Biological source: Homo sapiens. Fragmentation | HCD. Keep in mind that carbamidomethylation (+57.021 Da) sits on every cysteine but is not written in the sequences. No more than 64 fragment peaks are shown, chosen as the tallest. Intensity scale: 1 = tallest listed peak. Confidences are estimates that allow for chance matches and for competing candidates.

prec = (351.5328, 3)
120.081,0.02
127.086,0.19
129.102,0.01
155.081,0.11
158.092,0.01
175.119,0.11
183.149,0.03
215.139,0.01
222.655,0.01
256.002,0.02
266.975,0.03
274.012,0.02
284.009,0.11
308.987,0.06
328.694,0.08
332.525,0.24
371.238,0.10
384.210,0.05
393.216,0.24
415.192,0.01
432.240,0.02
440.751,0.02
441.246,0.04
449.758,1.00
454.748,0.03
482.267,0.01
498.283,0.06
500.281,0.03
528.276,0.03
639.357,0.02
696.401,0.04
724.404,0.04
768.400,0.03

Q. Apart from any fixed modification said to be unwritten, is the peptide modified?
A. No modification to report.

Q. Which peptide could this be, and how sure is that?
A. GPLEREPVR
Match confidence: very high, 99%
Close rivals: n/a

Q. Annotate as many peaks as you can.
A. a2+ 127.086, b2+ 155.081, y1-NH3+ 158.092, y1+ 175.119, y5++ 328.694, y8+++ 332.525, y3+ 371.238, y6-H2O++ 384.210, y6++ 393.216, int(ERE) 415.192, y7-H2O++ 440.751, y7-NH3++ 441.246, y7++ 449.758, y4-H2O+ 482.267, y8++ 498.283, y4+ 500.281, int(LERE) 528.276, y5-NH3+ 639.357, y6-NH3+ 768.400